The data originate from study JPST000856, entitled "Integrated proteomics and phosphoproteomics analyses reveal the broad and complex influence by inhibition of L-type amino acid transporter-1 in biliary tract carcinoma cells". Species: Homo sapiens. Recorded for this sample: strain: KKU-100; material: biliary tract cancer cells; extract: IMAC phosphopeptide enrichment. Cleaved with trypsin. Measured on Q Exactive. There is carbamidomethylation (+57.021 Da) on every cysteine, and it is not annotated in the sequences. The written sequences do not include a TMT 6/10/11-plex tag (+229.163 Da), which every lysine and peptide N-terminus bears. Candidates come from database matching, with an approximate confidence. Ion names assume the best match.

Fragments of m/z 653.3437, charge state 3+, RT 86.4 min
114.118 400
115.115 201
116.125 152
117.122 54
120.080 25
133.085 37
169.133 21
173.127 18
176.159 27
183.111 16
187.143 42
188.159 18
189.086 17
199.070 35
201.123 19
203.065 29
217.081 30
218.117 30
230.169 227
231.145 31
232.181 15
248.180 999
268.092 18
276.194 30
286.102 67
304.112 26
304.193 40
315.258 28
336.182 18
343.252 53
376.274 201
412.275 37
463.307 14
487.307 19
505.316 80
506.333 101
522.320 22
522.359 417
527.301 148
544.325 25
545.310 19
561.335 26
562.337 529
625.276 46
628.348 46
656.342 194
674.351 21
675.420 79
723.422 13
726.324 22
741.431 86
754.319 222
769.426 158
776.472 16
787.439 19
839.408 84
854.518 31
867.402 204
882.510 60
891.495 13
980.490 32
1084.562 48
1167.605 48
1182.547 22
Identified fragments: 376.274 y1 +K | 505.316 y2 +E | 562.337 y3 +G | 675.420 y4 +I | 776.472 y5 +T | 891.495 y6 +D | 343.252 b1 +I | 625.276 b3 +S[Phospho]D | 754.319 b4 +E | 867.402 b5 +I | 980.490 b6 +L | 1182.547 b8 +SD | 487.307 y2-H2O | 544.325 y3-H2O | 545.310 y3-NH3 | 412.275 b2-H3PO4 | 527.301 b3-H3PO4 | 656.342 b4-H3PO4 | 769.426 b5-H3PO4 | 882.510 b6-H3PO4 | 1084.562 b8-H3PO4 | 315.258 a1 | 726.324 a4 | 839.408 a5 | 286.102 internal-SDT-H2O | 304.112 internal-SDT | 230.169 cleaved tag
Candidate: IS[Phospho]DEILSDTIGEK
Confidence: confident, 99%
Theoretical neutral mass: 1957.0062 Da
Share of listed intensity explained: 46%
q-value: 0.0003
Source protein: Transmembrane protein 184C (TMEM184C, Q9NVA4)
Organism: Homo sapiens
Measured neutral mass: 1957.009 Da
Order taken from the database: S2-D3